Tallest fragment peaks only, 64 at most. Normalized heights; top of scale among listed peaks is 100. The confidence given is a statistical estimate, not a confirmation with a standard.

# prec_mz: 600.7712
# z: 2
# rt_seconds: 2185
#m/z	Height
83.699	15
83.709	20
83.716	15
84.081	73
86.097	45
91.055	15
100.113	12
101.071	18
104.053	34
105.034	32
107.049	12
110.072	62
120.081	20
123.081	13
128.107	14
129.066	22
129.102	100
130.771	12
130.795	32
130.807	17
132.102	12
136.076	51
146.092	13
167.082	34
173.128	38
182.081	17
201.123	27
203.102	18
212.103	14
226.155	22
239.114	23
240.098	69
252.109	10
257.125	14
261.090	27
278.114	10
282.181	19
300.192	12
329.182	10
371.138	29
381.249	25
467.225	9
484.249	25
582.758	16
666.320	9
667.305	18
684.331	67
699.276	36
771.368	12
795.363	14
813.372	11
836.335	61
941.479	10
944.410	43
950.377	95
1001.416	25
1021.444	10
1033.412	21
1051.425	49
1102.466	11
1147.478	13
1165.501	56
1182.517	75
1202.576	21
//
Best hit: QQMEAEHNTL
Reliability: 99%
Next best: none close
Modifications: none; Chemical formula: C48H77N15O19S; Theoretical neutral mass: 1199.5241 Da; Intensity explained: 44%; Order not shown by the fragments: A5-E6, H7-T9
Identified fragments:
m/z 86.097: immonium L/I
m/z 101.071: a1
m/z 104.053: immonium M
m/z 110.072: immonium H
m/z 132.102: y1
m/z 239.114: b2-H2O
m/z 240.098: b2-NH3
m/z 252.109: int(HN)
m/z 257.125: b2
m/z 261.090: int(ME)
m/z 329.182: y3-H2O
m/z 371.138: b3-NH3
m/z 467.225: y4-NH3
m/z 484.249: y4
m/z 666.320: y6-H2O
m/z 667.305: y6-NH3
m/z 684.331: y6
m/z 699.276: b6-H2O
m/z 795.363: y7-H2O
m/z 813.372: y7
m/z 836.335: b7-H2O
m/z 944.410: y8
m/z 950.377: b8-H2O
m/z 1051.425: b9-H2O

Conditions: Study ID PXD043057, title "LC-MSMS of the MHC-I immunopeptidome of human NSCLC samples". Sampled organism(s): Homo sapiens. The sample: material: lung tumor tissue; clinical group: non-small cell lung carcinoma; extract: MHC class I immunoprecipitation (W6/32), eluted peptides. Note that the peptides were measured with no protease digestion. Acquisition was done on orbitrap.